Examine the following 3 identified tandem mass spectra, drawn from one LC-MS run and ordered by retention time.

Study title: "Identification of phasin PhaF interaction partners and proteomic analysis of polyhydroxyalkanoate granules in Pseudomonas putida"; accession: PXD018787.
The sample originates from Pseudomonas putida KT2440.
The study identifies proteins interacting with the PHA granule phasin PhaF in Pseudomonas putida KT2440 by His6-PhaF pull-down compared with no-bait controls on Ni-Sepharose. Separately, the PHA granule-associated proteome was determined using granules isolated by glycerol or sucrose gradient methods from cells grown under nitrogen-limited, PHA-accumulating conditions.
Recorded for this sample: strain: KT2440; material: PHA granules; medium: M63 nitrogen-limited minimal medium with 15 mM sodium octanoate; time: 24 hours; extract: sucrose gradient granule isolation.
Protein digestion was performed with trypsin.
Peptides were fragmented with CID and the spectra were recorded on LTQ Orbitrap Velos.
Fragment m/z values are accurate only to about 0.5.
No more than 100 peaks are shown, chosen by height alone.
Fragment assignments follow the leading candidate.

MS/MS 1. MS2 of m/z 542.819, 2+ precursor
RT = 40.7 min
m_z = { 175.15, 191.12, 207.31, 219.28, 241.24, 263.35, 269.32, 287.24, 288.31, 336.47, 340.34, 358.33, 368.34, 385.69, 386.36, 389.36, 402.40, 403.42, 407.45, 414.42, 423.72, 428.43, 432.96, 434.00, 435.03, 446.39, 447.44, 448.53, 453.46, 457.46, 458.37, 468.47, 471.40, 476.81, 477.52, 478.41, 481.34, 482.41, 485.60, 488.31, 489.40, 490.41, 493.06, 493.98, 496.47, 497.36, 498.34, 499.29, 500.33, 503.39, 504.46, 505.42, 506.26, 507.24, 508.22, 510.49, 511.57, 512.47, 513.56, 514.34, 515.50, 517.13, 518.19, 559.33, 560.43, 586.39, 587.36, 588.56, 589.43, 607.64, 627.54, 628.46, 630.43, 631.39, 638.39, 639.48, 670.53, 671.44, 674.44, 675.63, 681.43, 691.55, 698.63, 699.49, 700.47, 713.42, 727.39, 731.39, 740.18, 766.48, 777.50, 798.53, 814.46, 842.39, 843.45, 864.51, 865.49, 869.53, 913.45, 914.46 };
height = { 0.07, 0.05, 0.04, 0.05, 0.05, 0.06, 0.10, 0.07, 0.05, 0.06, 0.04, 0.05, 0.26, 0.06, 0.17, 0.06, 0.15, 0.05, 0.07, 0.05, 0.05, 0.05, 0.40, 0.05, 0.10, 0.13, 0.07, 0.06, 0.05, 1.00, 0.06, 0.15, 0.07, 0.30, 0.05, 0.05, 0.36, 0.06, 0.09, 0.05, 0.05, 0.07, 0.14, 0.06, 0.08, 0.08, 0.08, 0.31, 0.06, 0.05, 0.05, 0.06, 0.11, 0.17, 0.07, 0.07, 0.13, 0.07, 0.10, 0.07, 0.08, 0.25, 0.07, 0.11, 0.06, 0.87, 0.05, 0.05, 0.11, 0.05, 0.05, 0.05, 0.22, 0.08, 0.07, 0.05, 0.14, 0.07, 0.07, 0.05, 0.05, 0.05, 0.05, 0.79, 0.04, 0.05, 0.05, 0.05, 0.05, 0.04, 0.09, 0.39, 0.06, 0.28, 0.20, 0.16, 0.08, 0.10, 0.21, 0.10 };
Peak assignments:
| m/z | ion |
|---|---|
| 287.24 | b4 |
| 358.33 | a5 |
| 368.34 | b5-H2O |
| 386.36 | b5 |
| 476.81 | y10-H2O++ |
| 481.34 | b6-H2O |
| 482.41 | b6-H2O 13C |
| 489.40 | y5 |
| 499.29 | b6 |
| 500.33 | b6 13C |
| 586.39 | y6 |
| 587.36 | y6 13C |
| 681.43 | y7-H2O |
| 699.49 | y7 |
| 700.47 | y7 13C |
| 766.48 | b9 |
| 798.53 | y8 |
| 869.53 | y9 |
First choice: GGTAVIPGLATK
Est. probability: 99%
Runners-up: -
Molecular formula: C48H85N13O15; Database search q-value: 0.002; Source protein: Dipeptide ABC transporter-periplasmic binding protein (dppA-III, Q88PG5)

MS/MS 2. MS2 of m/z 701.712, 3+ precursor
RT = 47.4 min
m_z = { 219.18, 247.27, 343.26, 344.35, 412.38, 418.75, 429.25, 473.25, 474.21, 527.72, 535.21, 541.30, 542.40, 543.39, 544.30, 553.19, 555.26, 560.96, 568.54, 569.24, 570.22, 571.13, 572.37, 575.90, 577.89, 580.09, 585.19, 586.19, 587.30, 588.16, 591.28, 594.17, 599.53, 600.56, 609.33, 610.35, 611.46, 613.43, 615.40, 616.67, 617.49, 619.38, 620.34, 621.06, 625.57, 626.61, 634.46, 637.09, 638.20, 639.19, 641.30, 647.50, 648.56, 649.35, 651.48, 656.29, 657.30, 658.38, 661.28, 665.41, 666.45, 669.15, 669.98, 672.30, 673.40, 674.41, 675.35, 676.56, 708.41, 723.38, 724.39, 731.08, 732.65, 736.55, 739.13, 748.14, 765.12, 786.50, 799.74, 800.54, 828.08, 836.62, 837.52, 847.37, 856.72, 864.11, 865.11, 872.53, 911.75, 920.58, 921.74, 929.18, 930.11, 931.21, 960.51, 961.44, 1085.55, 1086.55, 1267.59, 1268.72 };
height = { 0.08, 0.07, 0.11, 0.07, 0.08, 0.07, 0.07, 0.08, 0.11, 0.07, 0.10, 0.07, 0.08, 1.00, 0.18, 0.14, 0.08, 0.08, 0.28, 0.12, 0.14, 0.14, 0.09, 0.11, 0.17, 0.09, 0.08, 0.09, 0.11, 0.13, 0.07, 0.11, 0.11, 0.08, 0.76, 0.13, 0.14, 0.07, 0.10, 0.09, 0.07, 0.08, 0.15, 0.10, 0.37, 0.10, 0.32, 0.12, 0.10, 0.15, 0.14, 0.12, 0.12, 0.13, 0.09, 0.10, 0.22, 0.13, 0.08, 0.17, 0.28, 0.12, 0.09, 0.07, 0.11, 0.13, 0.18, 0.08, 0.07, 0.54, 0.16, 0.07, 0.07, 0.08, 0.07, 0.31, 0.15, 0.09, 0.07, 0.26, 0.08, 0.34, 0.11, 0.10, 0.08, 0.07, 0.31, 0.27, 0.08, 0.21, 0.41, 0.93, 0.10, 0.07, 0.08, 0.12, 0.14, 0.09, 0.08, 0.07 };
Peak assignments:
| m/z | ion |
|---|---|
| 219.18 | a2 |
| 247.27 | b2 |
| 418.75 | y8++ |
| 577.89 | b11++ |
| 591.28 | y6-H2O |
| 609.33 | y6 |
| 610.35 | y6 13C |
| 615.40 | b6-NH3 |
| 625.57 | b12-H2O++ |
| 634.46 | b12++ |
| 672.30 | b7-NH3 |
| 723.38 | y7 |
| 724.39 | y7 13C |
| 736.55 | y14++ |
| 748.14 | b14++ |
| 828.08 | y16-H2O++ |
| 836.62 | y8 |
| 837.52 | y8 13C |
| 872.53 | y17++ |
| 929.18 | y18++ |
| 1267.59 | b12 |
| 1268.72 | b12 13C |
First choice: FVLANSGHIQSIINPPGNPK
Est. probability: 90%
Runners-up: -
Molecular formula: C95H151N27O27; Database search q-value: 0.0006; Source protein: Poly(3-hydroxyalkanoate) polymerase 2 (phaC-II, Q88D23)

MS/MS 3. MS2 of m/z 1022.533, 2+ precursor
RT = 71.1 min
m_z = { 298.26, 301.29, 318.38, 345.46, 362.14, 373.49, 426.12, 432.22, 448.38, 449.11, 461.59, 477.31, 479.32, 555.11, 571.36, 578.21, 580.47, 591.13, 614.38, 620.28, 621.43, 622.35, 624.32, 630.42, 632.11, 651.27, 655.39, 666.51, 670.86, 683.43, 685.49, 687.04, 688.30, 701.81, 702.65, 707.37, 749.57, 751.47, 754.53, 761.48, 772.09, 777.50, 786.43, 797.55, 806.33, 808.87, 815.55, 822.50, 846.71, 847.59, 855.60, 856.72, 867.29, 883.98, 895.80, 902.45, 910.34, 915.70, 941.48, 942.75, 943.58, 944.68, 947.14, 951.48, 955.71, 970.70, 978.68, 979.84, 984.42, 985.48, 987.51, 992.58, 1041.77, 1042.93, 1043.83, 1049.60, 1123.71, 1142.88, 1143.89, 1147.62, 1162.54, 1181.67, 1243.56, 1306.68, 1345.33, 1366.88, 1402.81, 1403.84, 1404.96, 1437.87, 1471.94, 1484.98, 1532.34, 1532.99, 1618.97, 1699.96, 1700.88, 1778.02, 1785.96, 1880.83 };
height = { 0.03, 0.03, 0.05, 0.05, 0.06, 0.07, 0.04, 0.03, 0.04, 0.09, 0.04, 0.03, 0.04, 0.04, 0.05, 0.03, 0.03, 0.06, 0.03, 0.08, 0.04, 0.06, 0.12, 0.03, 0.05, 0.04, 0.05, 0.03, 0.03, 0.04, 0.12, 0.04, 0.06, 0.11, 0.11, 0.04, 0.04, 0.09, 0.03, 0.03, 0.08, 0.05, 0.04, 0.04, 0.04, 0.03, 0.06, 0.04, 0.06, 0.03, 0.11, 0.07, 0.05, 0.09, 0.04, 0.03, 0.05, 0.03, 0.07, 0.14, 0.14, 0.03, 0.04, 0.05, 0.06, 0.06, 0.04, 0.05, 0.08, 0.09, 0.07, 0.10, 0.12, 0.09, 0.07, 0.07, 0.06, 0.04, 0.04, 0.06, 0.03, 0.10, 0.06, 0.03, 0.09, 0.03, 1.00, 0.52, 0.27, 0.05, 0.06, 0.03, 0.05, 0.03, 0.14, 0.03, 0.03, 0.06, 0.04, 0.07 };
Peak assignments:
| m/z | ion |
|---|---|
| 373.49 | y3 |
| 614.38 | a5 |
| 624.32 | b5-H2O |
| 685.49 | y6 |
| 701.81 | y13++ |
| 855.60 | y8 |
| 856.72 | y8 13C |
| 883.98 | y16++ |
| 902.45 | b7 |
| 942.75 | y9 |
| 985.48 | b8-H2O |
| 1041.77 | y10 |
| 1042.93 | y10 13C |
| 1142.88 | y11 |
| 1402.81 | y13 |
| 1403.84 | y13 13C |
| 1618.97 | y15 |
First choice: YDFSEPYTVSGIQALILK
Est. probability: 99%
Runners-up: -
Molecular formula: C96H146N20O29; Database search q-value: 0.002; Source protein: Periplasmic cystine-binding protein (fliY, Q88RA6)